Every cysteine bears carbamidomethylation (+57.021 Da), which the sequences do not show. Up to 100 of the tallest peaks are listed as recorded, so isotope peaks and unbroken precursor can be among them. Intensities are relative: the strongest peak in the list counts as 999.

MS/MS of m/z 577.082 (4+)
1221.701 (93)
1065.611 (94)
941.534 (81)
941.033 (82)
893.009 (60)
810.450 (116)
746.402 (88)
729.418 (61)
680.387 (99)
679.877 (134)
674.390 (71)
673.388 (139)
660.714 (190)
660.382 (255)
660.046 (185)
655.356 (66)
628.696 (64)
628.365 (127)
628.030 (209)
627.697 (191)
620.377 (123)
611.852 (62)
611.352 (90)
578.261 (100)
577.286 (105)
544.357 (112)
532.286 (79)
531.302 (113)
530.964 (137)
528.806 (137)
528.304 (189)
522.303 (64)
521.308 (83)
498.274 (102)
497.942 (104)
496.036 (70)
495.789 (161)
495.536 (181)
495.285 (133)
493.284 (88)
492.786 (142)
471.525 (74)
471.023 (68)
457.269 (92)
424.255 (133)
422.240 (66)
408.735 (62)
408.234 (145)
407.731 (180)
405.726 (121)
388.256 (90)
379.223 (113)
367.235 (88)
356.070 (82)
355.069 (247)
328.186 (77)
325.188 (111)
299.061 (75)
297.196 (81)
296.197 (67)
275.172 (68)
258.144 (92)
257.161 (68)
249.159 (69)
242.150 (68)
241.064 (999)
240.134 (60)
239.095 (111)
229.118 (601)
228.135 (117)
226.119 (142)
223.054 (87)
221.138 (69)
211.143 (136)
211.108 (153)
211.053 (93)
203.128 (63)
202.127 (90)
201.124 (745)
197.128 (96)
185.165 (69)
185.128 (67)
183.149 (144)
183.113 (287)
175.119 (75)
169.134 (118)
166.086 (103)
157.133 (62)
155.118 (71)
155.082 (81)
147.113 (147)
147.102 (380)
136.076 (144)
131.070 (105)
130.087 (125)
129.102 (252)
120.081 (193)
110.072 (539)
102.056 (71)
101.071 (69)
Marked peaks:
147.11,y(1) +K
275.17,y(2) +Q
388.26,y(3) +L
673.39,y(6) +EGV
810.45,y(7) +H
405.73,y(7)^2
1065.61,y(10) +AAL
1221.70,y(12) +GV
611.35,y(12)^2
679.88,y(13)^2 +H
729.42,y(14)^2 +V
941.03,y(19)^2
627.70,y(19)^3
660.05,y(20)^3 +P
495.29,y(20)^4
229.12,b(2) +EV
328.19,b(3) +V
129.10,y(1)-H2O
130.09,y(1)-NH3
257.16,y(2)-H2O
258.14,y(2)-NH3
211.11,b(2)-H2O
102.06,a(1)
201.12,a(2)
226.12,int(PGA)
228.14,int(GAV)
242.15,int(VAA)
296.20,int(VVP)
325.19,int(PGAV)
422.24,int(PPGAV)
424.26,int(PGAVV)
521.31,int(PPGAVV)
101.07,imm Q
110.07,imm H
202.13,a(2) M+1
495.54,y(20)^4 M+1
495.79,y(20)^4 M+2
496.04,y(20)^4 M+3
611.85,y(12)^2 M+1
628.03,y(19)^3 M+1
628.37,y(19)^3 M+2
628.70,y(19)^3 M+3
660.38,y(20)^3 M+1
660.71,y(20)^3 M+2
674.39,y(6) M+1
941.53,y(19)^2 M+1
Call: EVVPPGAVVVHGVAALHEGVLQK
Confidence: very strong, 99%
Close rivals: -
Mods: none
Elemental formula: C105H173N29O29
Calculated monoisotopic mass: 2304.2954 Da
Share of listed intensity explained: 50%
Bonds covered: 12 of 22
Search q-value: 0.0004
Protein: Uncharacterized protein (CHLRE_03g199871v5, A0A2K3DZJ7)
Measured neutral mass: 2304.299 Da
Residues the ladder does not order: E1-V2, P5-V9, G12-V13, A14-L16, E18-V20

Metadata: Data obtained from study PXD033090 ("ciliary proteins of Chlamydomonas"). The specimen is from Chlamydomonas reinhardtii. Sample details: strain: 21gr (CC-1690, mt+); genotype: wild type; material: cilia. Digestion: trypsin. Run on Q Exactive HF, fragmented with HCD.